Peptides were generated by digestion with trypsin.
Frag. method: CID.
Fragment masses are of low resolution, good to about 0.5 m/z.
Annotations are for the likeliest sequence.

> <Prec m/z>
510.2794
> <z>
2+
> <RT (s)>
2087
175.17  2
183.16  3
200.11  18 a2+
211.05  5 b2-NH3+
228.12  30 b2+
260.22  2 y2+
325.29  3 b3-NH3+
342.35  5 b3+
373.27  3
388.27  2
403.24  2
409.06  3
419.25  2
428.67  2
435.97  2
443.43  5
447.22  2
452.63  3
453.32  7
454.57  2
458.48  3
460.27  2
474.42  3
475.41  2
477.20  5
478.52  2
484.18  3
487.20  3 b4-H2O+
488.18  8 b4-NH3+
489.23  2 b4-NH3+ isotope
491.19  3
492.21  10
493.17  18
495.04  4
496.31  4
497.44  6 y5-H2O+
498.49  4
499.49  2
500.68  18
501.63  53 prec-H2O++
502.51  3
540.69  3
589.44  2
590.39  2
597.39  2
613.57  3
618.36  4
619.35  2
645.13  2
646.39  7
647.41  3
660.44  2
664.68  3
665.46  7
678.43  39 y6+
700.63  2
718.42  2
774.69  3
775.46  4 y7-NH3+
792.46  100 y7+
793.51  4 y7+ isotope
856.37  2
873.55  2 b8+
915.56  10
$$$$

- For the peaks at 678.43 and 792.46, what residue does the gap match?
  With a residue mass of 114.04, asparagine (N) matches the gap of 114.03.

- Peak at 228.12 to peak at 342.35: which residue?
  The peaks are 114.23 apart, matching asparagine (N) with residue mass 114.04.

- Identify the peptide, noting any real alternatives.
    NLNYPASIK, 99%